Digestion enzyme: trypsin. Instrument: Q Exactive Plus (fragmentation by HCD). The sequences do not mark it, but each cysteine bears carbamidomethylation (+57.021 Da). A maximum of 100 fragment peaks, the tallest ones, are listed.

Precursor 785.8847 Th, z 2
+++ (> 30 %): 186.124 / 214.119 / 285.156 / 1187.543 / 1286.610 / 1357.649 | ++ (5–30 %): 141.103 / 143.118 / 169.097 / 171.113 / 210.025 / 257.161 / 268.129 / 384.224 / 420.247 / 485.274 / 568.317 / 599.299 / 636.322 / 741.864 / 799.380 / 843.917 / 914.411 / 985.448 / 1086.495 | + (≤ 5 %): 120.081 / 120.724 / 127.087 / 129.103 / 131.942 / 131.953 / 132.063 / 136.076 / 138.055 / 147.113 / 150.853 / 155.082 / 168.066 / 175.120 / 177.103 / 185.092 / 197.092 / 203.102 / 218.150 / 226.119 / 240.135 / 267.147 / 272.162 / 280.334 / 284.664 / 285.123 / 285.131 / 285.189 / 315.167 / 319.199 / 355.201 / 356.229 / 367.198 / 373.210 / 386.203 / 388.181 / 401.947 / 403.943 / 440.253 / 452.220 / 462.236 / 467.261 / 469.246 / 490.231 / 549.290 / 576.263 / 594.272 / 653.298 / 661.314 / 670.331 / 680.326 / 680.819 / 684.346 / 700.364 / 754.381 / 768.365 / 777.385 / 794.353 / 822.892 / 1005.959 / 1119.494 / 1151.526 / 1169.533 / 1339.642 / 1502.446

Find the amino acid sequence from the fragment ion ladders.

The 2+ precursor ion, m/z 785.8847, has neutral mass 1569.755 Da.

y ions, from the C-terminus, starting at water plus a proton (19.018):
y1 147.113: +128.095 = K
y2 218.150: +71.037 = A
y3 319.199: +101.049 = T
y4 420.247: +101.048 = T
y5 549.290: +129.043 = E
y6 636.322: +87.032 = S
y7 799.380: +163.058 = Y
y8 914.411: +115.031 = D
y9 985.448: +71.037 = A
y10 1086.495: +101.047 = T
y11 1187.543: +101.048 = T
y12 1286.610: +99.067 = V
y13 1357.649: +71.039 = A
Whole peptide (MH+) minus the last y ion: 213.11 = possibly G + R, or N + V

Reading from the N-terminal end, the b series starts at a proton (1.007):
b2 214.119: +213.112 = possibly G + R, or N + V
b3 285.156: +71.037 = A
b4 384.224: +99.068 = V
b5 485.274: +101.050 = T
b(n) 1151.526: +666.252 = a stretch that the mass alone does not identify

Result: [gap 213.112]AVTTADYSETTAK, incomplete where a mass is shown.

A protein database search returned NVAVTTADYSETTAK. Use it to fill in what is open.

The gap of 213.112 is NV, calculated 213.111.
The peptide's calculated mass is 1569.752 Da.

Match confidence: 0.99
Annotated peaks:
129.103: y1-18
136.076: imm Y
143.118: int(VA-28)
147.113: y1
171.113: int(VA)
185.092: int(TT-18)
186.124: a2
197.092: b2-17
203.102: int(TT)
214.119: b2
218.150: y2
257.161: a3
267.147: b3-18
268.129: b3-17
272.162: int(AVT)
285.156: b3
319.199: y3
356.229: a4
367.198: b4-17
373.210: int(AVTT)
384.224: b4
420.247: y4
467.261: b5-18
485.274: b5
549.290: y5
594.272: y11^2+
636.322: y6
754.381: b8-18
799.380: y7
914.411: y8
985.448: y9
1086.495: y10
1151.526: b11
1169.533: y11-18
1187.543: y11
1286.610: y12
1339.642: y13-18
1357.649: y13